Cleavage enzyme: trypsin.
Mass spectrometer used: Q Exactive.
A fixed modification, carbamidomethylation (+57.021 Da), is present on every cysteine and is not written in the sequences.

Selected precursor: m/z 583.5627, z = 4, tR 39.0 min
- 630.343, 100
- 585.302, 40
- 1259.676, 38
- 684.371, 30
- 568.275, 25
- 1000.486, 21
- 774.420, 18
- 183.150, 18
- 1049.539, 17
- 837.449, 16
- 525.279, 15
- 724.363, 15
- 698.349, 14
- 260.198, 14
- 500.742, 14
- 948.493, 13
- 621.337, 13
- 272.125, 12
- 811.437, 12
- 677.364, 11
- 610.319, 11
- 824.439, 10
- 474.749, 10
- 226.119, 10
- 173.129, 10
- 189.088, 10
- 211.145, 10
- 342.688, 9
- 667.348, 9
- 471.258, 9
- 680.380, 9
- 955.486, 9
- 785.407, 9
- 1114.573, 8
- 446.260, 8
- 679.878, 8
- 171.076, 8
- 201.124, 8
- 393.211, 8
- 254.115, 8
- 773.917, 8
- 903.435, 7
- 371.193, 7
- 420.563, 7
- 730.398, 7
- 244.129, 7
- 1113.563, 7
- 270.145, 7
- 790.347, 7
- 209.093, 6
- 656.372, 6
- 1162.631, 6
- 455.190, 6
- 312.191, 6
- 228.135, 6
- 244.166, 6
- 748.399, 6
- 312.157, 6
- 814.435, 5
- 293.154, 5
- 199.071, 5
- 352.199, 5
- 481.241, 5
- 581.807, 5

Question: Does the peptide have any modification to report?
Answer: No reportable modification.

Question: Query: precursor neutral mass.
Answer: The neutral mass is 2330.222 Da, from (m/z − 1.00728) × 4.

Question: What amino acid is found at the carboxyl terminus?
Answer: Lysine (K)

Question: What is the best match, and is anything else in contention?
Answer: DKGGLNVTSTVPLTHIDHGEIK (almost certain, 99%)

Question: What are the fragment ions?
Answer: y11^2 = 630.343, b6 = 585.302, y11 = 1259.676, b7 = 684.371, b6-NH3 = 568.275, int PL-CO = 183.150, y9 = 1049.539, y9^2 = 525.279, y6 = 698.349, y2 = 260.198, y8 = 948.493, y11-H2O^2 = 621.337, y7 = 811.437, int PLTHID = 677.364, y15^2 = 824.439, y8^2 = 474.749, b2-H2O = 226.119, int VT-CO = 173.129, int TS = 189.088, int PL = 211.145, b7^2 = 342.688, b7-NH3 = 667.348, b5 = 471.258, y12^2 iso1 = 680.380, b10-H2O = 955.486, b8 = 785.407, y4 = 446.260, y12^2 = 679.878, b4-NH3^2 = 171.076, int VT = 201.124, b8^2 = 393.211, y14^2 = 773.917, y11^3 = 420.563, y13^2 = 730.398, b2 = 244.129, a7 = 656.372, y10 = 1162.631, int PLT = 312.191, int LN = 228.135, b6^2 = 293.154, int LTH = 352.199, y10^2 = 581.807

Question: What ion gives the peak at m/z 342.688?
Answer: The peak at m/z 342.688 is assigned to b7^2, which represents the first 7 residues (DKGGLNV), charge 2+.

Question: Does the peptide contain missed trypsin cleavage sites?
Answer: The enzyme failed to cut after K2, giving a count of 1.

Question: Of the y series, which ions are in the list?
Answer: y2, y4, y6, y7, y8, y9, y10, y11, y12, y13, y14 and y15.